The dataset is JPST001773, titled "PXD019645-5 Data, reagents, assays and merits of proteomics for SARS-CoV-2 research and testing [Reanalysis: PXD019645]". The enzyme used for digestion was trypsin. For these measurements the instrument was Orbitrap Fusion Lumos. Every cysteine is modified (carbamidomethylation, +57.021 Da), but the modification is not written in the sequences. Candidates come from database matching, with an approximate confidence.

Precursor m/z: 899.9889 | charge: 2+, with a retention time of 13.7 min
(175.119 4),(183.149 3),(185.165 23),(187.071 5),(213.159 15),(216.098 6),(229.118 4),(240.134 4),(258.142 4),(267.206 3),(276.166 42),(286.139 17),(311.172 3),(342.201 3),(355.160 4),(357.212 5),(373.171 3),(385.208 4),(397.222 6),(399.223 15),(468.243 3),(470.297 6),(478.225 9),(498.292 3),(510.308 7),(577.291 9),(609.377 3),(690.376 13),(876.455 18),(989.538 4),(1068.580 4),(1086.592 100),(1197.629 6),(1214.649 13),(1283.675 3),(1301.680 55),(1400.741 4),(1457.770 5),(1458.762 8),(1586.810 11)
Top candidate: IVEGVSQPIWLVSDTR
Chance of being right: 99%
Chemical formula: C81H131N21O25
Calculated monoisotopic mass: 1797.9625 Da
Fragment assignments: y_1 (175.12), a_2 (185.17), internal-EG (187.07), b_2 (213.16), internal-SQ (216.10), internal-VE (229.12), y_2 (276.17), internal-VEG (286.14), b_3 (342.20), internal-EGVS (373.17), internal-VEGV (385.21), internal-PIW (397.22), b_4 (399.22), a_5 (470.30), y_4 (478.23), b_5 (498.29), internal-PIWL (510.31), y_5 (577.29), internal-PIWLV (609.38), y_6 (690.38), y_7 (876.46), y_8 (989.54), y_9-H2O (1068.58), y_9 (1086.59), y_10-NH3 (1197.63), y_10 (1214.65), y_11-H2O (1283.68), y_11 (1301.68), y_12 (1400.74), y_13 (1457.77), y_13 iso1 (1458.76), y_14 (1586.81)